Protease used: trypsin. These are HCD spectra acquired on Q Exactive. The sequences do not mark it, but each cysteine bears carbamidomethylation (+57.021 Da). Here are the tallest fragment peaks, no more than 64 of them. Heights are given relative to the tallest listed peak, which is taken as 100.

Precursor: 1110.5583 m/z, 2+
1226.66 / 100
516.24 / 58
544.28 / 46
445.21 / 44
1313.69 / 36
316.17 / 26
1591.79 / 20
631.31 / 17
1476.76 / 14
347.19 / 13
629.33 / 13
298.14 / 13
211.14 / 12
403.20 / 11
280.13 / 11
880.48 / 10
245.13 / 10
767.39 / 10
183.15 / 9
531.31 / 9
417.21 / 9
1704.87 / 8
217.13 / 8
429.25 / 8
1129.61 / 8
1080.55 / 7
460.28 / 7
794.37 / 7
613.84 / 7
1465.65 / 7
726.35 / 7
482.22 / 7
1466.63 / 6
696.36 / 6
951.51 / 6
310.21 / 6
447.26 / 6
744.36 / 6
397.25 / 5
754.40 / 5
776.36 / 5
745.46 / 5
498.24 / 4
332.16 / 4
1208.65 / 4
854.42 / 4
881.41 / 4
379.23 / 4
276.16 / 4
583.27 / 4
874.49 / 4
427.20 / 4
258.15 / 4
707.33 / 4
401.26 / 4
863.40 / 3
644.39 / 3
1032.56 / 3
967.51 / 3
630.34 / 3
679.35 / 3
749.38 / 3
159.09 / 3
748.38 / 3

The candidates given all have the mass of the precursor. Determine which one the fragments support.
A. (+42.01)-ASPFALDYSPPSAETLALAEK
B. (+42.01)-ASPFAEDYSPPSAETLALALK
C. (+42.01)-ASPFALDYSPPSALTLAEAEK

Choose A, (+42.01)-ASPFALDYSPPSAETLALAEK.

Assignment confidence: 99%
Assignments: int(PF-CO) = 217.13 | int(PF) = 245.13 | y2-H2O+ = 258.15 | y2+ = 276.16 | b3-H2O+ = 280.13 | b3+ = 298.14 | int(PFA) = 316.17 | int(SPF) = 332.16 | y3+ = 347.19 | int(SPFA) = 403.20 | a4+ = 417.21 | b4-H2O+ = 427.20 | int(PFAL) = 429.25 | b4+ = 445.21 | y4+ = 460.28 | int(PPSAE) = 482.22 | b5+ = 516.24 | y5+ = 531.31 | int(PFALD) = 544.28 | int(PPSAET) = 583.27 | y12++ = 613.84 | b6+ = 629.33 | y6+ = 644.39 | b7-H2O+ = 726.35 | b7+ = 744.36 | y8+ = 874.49 | y10+ = 1032.56 | y11+ = 1129.61 | y12-H2O+ = 1208.65 | y12+ = 1226.66 | y13+ = 1313.69 | y14+ = 1476.76 | y15+ = 1591.79 | y16+ = 1704.87